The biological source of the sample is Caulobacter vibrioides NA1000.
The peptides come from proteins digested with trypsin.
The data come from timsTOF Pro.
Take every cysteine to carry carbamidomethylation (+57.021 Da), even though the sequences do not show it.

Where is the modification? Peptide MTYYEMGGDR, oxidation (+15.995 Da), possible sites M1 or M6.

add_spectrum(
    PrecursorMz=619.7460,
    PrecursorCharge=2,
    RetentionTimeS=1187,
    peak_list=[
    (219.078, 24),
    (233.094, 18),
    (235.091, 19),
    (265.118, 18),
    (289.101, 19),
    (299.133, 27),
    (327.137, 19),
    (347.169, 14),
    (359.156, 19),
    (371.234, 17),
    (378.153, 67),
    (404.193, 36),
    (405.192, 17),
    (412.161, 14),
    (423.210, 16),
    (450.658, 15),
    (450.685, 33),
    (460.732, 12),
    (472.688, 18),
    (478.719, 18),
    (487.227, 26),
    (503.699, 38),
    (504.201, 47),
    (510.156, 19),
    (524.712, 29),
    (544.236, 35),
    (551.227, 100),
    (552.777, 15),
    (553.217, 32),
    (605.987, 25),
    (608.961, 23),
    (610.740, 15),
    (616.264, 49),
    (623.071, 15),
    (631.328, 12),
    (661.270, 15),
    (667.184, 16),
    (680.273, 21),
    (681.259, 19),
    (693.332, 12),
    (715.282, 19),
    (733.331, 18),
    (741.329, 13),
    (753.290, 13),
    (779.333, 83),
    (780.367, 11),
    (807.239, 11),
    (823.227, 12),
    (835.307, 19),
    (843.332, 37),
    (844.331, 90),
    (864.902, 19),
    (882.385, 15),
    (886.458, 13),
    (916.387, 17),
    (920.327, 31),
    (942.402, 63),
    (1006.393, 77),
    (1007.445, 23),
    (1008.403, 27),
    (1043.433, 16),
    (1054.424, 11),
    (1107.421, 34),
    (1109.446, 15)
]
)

The modification is on M6: MTYYEM[Oxidation]GGDR. Placement on M6 fits y8(2+) at 503.699, y5 at 551.227 and y8 at 1006.393; placement on M1 does not.

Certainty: secure
Annotation:
  347.169 y3
  404.193 y4
  551.227 y5
  680.273 y6
  843.332 y7
  1006.393 y8
  503.699 y8(2+)
  1107.421 y9
  233.094 b2
  835.307 b6
  487.227 y5-CH4SO
  779.333 y7-CH4SO
  942.402 y8-CH4SO
  378.153 b3-H2O
  610.740 p-H2O(2+)
  504.201 y8(2+)+i